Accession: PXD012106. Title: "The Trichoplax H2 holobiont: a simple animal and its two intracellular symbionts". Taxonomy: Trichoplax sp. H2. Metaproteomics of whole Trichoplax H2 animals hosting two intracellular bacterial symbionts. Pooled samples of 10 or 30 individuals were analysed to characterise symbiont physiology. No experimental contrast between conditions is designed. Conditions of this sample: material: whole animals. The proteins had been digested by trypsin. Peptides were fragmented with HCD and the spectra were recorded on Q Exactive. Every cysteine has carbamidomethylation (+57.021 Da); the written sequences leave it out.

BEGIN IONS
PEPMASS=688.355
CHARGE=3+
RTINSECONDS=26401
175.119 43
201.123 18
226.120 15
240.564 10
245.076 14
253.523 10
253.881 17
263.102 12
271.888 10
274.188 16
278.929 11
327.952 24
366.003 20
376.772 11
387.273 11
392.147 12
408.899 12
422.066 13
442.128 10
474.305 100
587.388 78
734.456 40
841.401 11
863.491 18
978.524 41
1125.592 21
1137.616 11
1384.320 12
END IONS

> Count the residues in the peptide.
The peptide is 18 residues long.

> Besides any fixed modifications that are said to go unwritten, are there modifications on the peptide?
Modifications to report: none.

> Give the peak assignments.
y1 175.119, y2 274.188, y3 387.273, y4 474.305, y5 587.388, y6 734.456, y7 863.491, y8 978.524, y9 1125.592, internal-LS 201.123, internal-PQ 226.120, internal-DE 245.076, internal-FD 263.102, internal-FDE 392.147

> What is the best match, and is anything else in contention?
{"GGPQDLEQLFDEFLSIVR": "very high, 99%"}

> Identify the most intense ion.
The m/z 474.305 peak is y4, meaning the last 4 residues (SIVR), charge 1+.

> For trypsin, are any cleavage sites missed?
The peptide contains none.

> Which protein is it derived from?
Multifunctional protein CAD (TRIADDRAFT_29177, B3S4V3, Trichoplax adhaerens), residues 342 to 359.